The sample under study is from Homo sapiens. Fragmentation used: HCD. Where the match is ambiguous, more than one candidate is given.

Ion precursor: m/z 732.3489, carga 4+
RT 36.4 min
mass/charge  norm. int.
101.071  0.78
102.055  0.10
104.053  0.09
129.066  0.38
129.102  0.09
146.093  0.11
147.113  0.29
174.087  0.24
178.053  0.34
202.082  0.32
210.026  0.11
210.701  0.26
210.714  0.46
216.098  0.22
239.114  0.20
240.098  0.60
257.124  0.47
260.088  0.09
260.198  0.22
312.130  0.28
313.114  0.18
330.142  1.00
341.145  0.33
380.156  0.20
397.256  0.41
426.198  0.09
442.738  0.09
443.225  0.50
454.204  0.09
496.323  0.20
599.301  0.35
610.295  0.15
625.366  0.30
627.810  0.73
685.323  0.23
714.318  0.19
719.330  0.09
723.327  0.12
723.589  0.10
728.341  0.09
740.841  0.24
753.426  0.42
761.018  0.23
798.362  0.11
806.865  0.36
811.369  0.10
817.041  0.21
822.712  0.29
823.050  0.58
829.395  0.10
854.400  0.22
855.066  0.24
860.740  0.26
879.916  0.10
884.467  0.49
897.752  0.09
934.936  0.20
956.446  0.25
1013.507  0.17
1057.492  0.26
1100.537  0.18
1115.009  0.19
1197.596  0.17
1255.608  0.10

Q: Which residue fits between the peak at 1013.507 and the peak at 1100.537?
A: The gap amounts to 87.030; the matching residue is serine (S) at residue mass 87.032.

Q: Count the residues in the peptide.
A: Number of residues: 27.

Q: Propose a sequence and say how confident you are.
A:
- QGASKNSQLGQSKDQDGPSEMQEVHLK 90%

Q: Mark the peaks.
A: 147.113 [y1], 260.198 [y2], 397.256 [y3], 496.323 [y4], 625.366 [y5], 753.426 [y6], 884.467 [y7], 442.738 [y7++], 1013.507 [y8], 1100.537 [y9], 1197.596 [y10], 599.301 [y10++], 627.810 [y11++], 685.323 [y12++], 806.865 [y14++], 257.124 [b3], 129.102 [y1-H2O], 740.841 [y13-NH3++], 798.362 [y14-NH3++], 239.114 [b3-H2O], 240.098 [b3-NH3], 101.071 [a1], 129.066 [internal-GA], 174.087 [internal-NS-CO], 202.082 [internal-NS], 216.098 [internal-SQ], 312.130 [internal-NSQ-H2O], 330.142 [internal-NSQ], 443.225 [internal-NSQL], 102.055 [immonium E], 104.053 [immonium M]

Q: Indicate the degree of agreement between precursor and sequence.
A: Theory gives m/z 732.3544; the error is then -7.6 ppm.

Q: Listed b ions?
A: b3.

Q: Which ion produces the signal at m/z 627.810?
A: The ion y11++ gives the peak at m/z 627.810; it corresponds to the last 11 residues (GPSEMQEVHLK), charge 2+.

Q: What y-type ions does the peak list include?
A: y1, y2, y3, y4, y5, y6, y7, y8, y9, y10, y11, y12 and y14.